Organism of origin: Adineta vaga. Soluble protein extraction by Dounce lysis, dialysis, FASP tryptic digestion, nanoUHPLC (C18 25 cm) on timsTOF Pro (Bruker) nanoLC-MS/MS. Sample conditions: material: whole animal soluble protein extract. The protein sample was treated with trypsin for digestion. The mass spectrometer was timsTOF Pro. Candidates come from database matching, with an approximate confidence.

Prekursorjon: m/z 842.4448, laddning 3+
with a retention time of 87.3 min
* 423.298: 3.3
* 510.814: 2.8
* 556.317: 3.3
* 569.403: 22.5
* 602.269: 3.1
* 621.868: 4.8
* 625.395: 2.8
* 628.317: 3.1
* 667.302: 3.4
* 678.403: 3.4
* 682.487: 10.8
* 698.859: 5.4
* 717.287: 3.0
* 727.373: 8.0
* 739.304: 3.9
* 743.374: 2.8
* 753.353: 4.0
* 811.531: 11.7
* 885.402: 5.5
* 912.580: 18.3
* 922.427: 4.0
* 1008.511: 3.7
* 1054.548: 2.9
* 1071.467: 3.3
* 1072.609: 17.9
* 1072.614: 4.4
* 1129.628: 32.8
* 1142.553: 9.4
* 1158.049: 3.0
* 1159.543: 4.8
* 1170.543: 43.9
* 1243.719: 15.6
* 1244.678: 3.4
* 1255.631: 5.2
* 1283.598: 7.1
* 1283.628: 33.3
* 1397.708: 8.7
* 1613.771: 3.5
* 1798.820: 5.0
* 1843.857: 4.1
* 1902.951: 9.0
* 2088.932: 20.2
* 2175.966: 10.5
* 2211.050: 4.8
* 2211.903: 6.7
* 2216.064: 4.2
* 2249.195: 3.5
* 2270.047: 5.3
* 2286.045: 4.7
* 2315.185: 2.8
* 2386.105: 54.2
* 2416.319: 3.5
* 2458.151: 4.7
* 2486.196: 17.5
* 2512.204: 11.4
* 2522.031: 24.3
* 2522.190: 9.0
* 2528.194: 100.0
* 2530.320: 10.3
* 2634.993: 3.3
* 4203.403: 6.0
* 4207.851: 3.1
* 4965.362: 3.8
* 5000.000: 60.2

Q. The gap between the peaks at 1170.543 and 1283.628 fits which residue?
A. The separation is 113.085, consistent with leucine or isoleucine (L/I) at residue mass 113.084.

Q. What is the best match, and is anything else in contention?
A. LYNEEHVEGVILGC[Carbamidomethyl]TEIPLLVK - 0.99

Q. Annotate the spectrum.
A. internal PLLV 423.298 | y10-18^2 556.317 | y5 569.403 | y11^2 621.868 | y12^2 678.403 | y6 682.487 | b12^2 698.859 | b13^2 727.373 | y7 811.531 | b7 885.402 | y8 912.580 | b16^2 922.427 | b9 1071.467 | y9 1072.609 | y10 1129.628 | a10 1142.553 | b10 1170.543 | a11 1255.631 | b11 1283.628 | b14 1613.771 | b16 1843.857 | y20 2249.195

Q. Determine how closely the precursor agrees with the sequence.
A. Taking 842.4488 as the calculated m/z, the error equals -4.8 ppm.

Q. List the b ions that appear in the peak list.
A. b7, b9, b10, b11, b12, b13, b14 and b16.

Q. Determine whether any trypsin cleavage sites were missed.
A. No, none.